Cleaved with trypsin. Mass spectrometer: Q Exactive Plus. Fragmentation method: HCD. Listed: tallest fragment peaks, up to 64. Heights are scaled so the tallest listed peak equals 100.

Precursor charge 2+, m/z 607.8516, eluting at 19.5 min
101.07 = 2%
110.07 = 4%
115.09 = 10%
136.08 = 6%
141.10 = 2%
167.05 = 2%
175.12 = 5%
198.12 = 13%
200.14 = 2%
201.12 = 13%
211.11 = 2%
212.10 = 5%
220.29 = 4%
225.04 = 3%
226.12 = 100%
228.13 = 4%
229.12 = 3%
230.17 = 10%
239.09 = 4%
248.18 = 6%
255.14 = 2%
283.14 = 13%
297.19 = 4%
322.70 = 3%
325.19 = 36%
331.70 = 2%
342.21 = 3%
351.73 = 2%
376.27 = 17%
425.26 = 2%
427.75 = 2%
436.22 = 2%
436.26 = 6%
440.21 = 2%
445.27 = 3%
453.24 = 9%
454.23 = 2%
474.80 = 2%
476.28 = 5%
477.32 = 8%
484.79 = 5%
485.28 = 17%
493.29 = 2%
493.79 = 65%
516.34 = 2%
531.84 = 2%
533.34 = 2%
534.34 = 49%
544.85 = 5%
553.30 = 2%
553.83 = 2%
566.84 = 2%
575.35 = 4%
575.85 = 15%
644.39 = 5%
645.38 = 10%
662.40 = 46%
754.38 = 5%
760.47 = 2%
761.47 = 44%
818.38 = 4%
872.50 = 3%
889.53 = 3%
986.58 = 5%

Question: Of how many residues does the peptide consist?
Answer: 9 amino acid residues.

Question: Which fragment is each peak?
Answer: 376.27 = y1 +K[TMT6plex]; 477.32 = y2 +T; 534.34 = y3 +G; 662.40 = y4 +Q; 331.70 = y4^2; 761.47 = y5 +V; 889.53 = y6 +Q; 445.27 = y6^2; 986.58 = y7 +P; 493.79 = y7^2; 229.12 = b2 +DI; 454.23 = b4 +PQ; 553.30 = b5 +V; 516.34 = y3-H2O; 644.39 = y4-H2O; 645.38 = y4-NH3; 322.70 = y4-H2O^2; 872.50 = y6-NH3; 436.26 = y6-H2O^2; 484.79 = y7-H2O^2; 485.28 = y7-NH3^2; 211.11 = b2-H2O; 436.22 = b4-H2O; 201.12 = a2; 198.12 = internal PQ-CO; 200.14 = internal QV-CO; 226.12 = internal PQ; 228.13 = internal QV; 325.19 = internal PQV; 453.24 = internal PQVQ; 101.07 = imm(Q); 230.17 = tag ion

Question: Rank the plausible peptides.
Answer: DIPQVQGTK[TMT6plex] (firm, 99%)

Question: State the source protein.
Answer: 4-hydroxy-tetrahydrodipicolinate synthase (dapA, A0A6P1ZDE2), residues 154 to 162.